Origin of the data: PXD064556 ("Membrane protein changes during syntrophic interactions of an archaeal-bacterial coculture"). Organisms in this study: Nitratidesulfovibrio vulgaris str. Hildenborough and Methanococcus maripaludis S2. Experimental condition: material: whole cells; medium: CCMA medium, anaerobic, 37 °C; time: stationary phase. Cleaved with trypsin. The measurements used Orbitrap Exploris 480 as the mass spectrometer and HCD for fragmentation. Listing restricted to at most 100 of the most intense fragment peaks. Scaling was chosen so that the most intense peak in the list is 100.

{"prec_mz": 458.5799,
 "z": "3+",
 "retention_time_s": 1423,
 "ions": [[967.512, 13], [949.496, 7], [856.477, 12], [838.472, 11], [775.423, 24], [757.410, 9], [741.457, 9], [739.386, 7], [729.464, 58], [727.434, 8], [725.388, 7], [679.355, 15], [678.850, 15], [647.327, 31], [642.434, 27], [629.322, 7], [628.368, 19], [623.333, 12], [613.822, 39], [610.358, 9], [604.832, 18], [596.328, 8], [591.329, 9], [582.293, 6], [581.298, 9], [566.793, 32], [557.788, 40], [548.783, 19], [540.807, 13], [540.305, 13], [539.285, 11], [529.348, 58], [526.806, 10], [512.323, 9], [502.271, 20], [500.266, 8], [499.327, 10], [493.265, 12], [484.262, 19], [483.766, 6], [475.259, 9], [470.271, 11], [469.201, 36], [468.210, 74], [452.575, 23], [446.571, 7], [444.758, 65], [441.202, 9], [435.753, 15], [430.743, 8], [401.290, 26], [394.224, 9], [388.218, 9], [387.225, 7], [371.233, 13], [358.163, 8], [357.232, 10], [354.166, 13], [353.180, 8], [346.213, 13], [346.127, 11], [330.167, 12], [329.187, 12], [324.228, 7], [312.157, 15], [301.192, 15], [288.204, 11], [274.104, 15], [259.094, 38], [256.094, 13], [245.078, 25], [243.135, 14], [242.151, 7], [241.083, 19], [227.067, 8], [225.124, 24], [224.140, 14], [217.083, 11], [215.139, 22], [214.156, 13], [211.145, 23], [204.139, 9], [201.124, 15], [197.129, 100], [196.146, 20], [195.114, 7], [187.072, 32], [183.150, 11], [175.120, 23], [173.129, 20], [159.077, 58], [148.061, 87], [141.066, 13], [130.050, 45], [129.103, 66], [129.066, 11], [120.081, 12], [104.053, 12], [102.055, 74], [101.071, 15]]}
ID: QLEDLKKELEE 99%
Modifications: none | Calculated mass: 1372.7086 Da | Error: +6.8 ppm | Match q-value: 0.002 | Protein: Uncharacterized protein (MMP0760, Q6LZ69) | Location: 66-76 | Protein's organism: Methanococcus maripaludis
Fragment annotation: 101.071 [a1], 102.055 [imm E], 130.050 [y1-H2O], 148.061 [y1], 214.156 [a2], 224.140 [b2-H2O], 225.124 [b2-NH3], 242.151 [b2], 259.094 [y2-H2O], 353.180 [b3-H2O], 354.166 [b3-NH3], 358.163 [internal LED], 371.233 [internal KEL], 388.218 [y6 2+], 435.753 [y7-H2O 2+], 444.758 [y7 2+], 452.575 [prec-H2O 3+], 468.210 [b4-H2O], 483.766 [b8-H2O 2+], 484.262 [b8-NH3 2+], 493.265 [y8-H2O 2+], 499.327 [internal LKKE], 502.271 [y8 2+], 540.305 [b9-H2O 2+], 540.807 [b9-NH3 2+], 557.788 [y9-H2O 2+], 566.793 [y9 2+], 581.298 [b5-H2O], 604.832 [b10-H2O 2+], 623.333 [y10 2+], 629.322 [y5-H2O], 647.327 [y5], 757.410 [y6-H2O], 775.423 [y6], 838.472 [b7-NH3], 967.512 [b8-NH3]
Another precursor seems to contribute: DASLQIIR, 2+, precursor 458.27. Ions: 175.120 [y1], 187.072 [b2], 274.104 [b3], 288.204 [y2], 401.290 [y3], 529.348 [y4], 642.434 [y5], 729.464 [y6]